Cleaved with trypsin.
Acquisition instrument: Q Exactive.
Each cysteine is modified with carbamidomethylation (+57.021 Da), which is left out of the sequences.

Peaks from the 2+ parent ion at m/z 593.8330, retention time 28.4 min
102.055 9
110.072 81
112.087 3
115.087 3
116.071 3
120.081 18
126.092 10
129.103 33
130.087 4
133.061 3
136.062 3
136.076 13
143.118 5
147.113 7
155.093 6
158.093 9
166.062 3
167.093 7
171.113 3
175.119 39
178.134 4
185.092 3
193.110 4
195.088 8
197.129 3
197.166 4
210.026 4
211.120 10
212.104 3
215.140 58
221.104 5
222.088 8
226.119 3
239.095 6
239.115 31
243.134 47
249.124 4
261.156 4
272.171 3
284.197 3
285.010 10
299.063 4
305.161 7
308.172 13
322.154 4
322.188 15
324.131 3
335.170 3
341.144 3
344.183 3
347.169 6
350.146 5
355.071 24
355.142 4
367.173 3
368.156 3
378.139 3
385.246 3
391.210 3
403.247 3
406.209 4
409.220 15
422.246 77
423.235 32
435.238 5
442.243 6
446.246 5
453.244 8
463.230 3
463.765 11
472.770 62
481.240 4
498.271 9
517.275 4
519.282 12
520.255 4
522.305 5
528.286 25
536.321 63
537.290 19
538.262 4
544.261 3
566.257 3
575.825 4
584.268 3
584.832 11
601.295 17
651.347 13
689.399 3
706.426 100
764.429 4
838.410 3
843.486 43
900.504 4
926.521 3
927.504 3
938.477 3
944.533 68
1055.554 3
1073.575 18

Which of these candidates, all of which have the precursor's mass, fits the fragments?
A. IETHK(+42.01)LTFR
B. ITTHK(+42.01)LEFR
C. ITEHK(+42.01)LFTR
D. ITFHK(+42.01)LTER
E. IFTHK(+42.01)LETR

A = IETHK(+42.01)LTFR.

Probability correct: 90%
Peak identities:
  102.055 immonium E
  110.072 immonium H
  112.087 immonium R-NH3
  120.081 immonium F
  126.092 immonium K(ac)-NH3
  143.118 immonium K(ac)
  158.093 y1-NH3
  175.119 y1
  211.120 int(TH-CO)
  215.140 a2
  221.104 int(TH-H2O)
  239.115 int(TH)
  243.134 b2
  249.124 int(TF)
  284.197 int(K(+42.01)L)
  305.161 y2-NH3
  308.172 int(HK(+42.01))
  322.188 y2
  344.183 b3
  350.146 int(ETH-H2O)
  368.156 int(ETH)
  385.246 int(K(+42.01)LT)
  391.210 int(THK(+42.01)-H2O)
  406.209 y3-NH3
  409.220 int(THK(+42.01))
  422.246 y6^2
  423.235 y3
  453.244 a4
  463.230 b4-H2O
  463.765 y7-H2O^2
  472.770 y7^2
  481.240 b4
  522.305 int(THK(+42.01)L)
  528.286 y8-H2O^2
  536.321 y4
  537.290 y8^2
  538.262 int(ETHK(+42.01))
  584.832 precursor-H2O^2
  651.347 b5
  689.399 y5-NH3
  706.426 y5
  764.429 b6
  843.486 y6
  926.521 y7-H2O
  927.504 y7-NH3
  944.533 y7
  1073.575 y8